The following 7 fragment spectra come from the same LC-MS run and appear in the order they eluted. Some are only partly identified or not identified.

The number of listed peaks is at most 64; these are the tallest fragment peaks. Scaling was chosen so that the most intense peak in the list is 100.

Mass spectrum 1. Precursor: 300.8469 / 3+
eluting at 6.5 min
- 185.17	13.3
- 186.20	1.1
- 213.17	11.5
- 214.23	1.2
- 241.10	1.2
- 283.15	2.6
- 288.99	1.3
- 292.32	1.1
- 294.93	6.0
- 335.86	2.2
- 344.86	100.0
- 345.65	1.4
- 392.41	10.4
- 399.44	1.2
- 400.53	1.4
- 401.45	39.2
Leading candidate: VLSGSGKPR
Estimated confidence: 0.65
Observed mass: 899.519 Da
Peak annotations: 185.17 (a2), 213.17 (b2), 294.93 (p-H2O^3+), 335.86 (y7-H2O^2+), 344.86 (y7^2+), 392.41 (y8-H2O^2+), 401.45 (y8^2+)

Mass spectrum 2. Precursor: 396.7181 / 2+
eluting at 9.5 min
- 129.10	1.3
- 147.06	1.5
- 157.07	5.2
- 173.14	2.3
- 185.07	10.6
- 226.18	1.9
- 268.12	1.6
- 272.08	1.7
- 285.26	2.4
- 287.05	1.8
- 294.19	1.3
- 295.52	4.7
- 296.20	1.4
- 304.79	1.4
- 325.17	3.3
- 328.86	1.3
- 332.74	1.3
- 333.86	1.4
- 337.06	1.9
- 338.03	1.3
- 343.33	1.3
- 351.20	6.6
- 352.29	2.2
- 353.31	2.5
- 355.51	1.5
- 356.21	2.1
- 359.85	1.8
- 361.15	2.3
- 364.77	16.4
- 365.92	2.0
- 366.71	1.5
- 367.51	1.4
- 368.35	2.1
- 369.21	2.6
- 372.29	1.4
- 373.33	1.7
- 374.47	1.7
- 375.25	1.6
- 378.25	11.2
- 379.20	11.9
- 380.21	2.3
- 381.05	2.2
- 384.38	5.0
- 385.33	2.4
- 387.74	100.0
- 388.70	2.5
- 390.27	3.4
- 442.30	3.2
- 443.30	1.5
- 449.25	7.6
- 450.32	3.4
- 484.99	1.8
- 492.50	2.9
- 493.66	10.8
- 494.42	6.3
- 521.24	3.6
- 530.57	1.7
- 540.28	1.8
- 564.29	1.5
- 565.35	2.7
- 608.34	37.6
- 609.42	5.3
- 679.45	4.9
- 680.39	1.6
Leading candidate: IASAVGM(ox)K
Estimated confidence: 0.95
Formula: C33H61N9O11S | Theoretical neutral mass: 791.4211 Da | Intensity explained: 54% | Observed mass: 791.422 Da
Peak annotations: 157.07 (a2), 185.07 (b2), 325.17 (b4-H2O), 351.20 (y3), 352.29 (y3 13C), 387.74 (p-H2O^2+), 442.30 (b5), 521.24 (y5), 608.34 (y6), 609.42 (y6 13C), 679.45 (y7), 680.39 (y7 13C)

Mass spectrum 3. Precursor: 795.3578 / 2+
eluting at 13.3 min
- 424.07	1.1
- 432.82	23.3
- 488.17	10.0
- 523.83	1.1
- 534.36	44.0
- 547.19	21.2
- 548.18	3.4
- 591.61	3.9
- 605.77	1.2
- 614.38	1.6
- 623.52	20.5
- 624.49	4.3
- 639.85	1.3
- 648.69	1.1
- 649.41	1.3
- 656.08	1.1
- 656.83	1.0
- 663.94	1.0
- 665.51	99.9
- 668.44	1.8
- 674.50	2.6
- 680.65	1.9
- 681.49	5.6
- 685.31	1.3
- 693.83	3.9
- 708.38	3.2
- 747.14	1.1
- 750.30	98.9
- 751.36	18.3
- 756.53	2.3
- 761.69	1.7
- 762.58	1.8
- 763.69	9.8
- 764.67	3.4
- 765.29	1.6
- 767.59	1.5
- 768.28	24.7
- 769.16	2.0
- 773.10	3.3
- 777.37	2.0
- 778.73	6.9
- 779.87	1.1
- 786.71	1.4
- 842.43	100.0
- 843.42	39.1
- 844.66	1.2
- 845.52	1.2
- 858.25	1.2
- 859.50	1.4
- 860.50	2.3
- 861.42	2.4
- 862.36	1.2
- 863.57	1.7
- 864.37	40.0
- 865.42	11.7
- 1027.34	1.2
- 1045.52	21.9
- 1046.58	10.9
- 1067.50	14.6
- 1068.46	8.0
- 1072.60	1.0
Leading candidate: no peptide assigned
Observed mass: 1588.701 Da

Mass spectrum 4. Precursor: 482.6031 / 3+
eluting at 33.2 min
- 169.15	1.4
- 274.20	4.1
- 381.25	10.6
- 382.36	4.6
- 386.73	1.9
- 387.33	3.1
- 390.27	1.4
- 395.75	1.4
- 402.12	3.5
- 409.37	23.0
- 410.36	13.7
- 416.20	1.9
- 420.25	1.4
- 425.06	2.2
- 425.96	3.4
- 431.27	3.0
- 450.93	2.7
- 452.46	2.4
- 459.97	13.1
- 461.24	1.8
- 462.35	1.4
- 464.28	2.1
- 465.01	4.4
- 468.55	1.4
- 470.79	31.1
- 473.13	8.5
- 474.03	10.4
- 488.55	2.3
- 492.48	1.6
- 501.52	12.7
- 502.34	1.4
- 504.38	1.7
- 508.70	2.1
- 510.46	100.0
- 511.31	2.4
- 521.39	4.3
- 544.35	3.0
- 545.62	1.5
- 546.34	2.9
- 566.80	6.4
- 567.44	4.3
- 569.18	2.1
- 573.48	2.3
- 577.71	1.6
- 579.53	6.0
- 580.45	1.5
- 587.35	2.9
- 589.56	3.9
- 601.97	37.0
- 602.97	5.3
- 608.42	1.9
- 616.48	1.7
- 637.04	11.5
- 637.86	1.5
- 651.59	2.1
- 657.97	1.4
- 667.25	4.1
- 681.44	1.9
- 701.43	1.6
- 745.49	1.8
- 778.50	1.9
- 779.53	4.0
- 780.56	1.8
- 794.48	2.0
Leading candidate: ISSVARSRDWIR
Estimated confidence: 0.40
Observed mass: 1444.787 Da
Peak annotations: 387.33 (b4), 589.56 (y4)

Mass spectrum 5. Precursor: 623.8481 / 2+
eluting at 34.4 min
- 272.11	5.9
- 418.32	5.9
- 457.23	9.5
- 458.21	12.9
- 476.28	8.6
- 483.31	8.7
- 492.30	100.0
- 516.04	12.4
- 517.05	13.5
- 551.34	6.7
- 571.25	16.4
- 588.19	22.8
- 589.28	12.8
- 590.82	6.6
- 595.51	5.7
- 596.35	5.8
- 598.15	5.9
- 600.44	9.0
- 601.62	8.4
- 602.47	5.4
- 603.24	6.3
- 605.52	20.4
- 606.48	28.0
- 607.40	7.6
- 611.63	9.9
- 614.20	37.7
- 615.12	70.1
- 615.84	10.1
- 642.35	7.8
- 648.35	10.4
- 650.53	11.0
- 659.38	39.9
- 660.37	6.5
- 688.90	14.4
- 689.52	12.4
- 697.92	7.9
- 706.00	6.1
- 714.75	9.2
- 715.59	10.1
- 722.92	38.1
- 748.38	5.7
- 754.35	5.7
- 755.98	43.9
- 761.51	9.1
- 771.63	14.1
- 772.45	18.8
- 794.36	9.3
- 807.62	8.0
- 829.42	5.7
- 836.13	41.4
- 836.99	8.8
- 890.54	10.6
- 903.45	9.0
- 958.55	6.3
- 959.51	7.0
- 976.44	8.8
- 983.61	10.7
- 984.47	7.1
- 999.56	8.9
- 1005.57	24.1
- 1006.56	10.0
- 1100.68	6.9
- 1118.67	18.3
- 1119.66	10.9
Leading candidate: no reliable match
Observed mass: 1245.682 Da

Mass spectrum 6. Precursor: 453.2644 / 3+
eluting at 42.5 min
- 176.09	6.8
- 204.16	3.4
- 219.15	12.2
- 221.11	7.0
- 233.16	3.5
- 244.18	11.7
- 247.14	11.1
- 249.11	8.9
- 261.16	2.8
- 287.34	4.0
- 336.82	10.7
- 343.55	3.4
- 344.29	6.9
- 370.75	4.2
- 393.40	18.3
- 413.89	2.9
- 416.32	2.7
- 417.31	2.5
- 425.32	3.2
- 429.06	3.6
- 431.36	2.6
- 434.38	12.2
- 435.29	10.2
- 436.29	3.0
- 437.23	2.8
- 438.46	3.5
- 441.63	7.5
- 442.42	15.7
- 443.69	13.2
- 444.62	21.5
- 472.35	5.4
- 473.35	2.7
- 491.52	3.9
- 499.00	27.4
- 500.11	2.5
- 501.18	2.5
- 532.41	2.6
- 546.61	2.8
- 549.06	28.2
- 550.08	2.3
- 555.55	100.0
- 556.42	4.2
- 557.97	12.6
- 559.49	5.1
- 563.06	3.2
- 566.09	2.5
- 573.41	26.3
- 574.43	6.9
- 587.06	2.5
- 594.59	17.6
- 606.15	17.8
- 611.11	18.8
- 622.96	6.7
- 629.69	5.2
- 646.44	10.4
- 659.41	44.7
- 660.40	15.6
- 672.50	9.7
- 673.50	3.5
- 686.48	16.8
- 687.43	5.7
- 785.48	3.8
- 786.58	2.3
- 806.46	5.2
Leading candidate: no peptide assigned
Observed mass: 1356.771 Da

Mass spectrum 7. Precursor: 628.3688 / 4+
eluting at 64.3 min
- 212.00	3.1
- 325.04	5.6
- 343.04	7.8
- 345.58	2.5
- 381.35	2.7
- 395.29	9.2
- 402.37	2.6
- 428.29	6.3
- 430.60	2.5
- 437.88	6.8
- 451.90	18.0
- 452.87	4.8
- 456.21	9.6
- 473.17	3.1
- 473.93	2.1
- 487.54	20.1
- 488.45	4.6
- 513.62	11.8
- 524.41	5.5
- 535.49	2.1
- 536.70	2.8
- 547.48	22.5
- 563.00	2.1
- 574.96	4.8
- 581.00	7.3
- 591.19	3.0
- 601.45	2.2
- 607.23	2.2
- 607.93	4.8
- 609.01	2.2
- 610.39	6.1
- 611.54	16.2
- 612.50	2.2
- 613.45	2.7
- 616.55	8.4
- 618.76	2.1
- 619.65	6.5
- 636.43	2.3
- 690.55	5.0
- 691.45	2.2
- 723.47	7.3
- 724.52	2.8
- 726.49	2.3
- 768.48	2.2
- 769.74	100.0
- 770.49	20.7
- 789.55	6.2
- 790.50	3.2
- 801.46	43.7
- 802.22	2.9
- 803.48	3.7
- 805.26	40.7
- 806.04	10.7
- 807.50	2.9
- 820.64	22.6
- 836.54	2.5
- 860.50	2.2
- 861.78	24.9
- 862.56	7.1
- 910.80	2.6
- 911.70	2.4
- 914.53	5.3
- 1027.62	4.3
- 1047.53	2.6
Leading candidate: GHTPLLAVLAPNLPVKPSTLMVNK
Estimated confidence: 0.90
Formula: C115H196N30O30S | Theoretical neutral mass: 2509.4454 Da | Intensity explained: 41% | Observed mass: 2509.446 Da
Peak annotations: 395.29 (b8^2+), 451.90 (b9^2+), 487.54 (b10^2+), 513.62 (y14^3+), 769.74 (y14^2+), 789.55 (b8), 790.50 (b8 13C), 805.26 (y15^2+), 861.78 (y16^2+)

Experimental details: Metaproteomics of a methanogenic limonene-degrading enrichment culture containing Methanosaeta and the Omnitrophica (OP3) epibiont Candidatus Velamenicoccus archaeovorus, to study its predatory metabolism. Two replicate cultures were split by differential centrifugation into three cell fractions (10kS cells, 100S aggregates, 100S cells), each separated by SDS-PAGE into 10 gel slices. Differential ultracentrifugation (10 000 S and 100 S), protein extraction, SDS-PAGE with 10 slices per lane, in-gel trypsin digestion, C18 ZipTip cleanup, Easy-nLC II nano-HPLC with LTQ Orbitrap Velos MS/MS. Conditions of this sample: run type: fraction series; organism: Methanosaeta and Candidatus Velamenicoccus archaeovorus (enrichment culture); material: cells; medium: methanogenic medium with limonene as carbon source; fraction: gel slice 10. The digestion used trypsin. Instrument: LTQ Orbitrap Velos; fragmentation: CID. Low-resolution MS/MS; allow 0.5 m/z on fragment masses.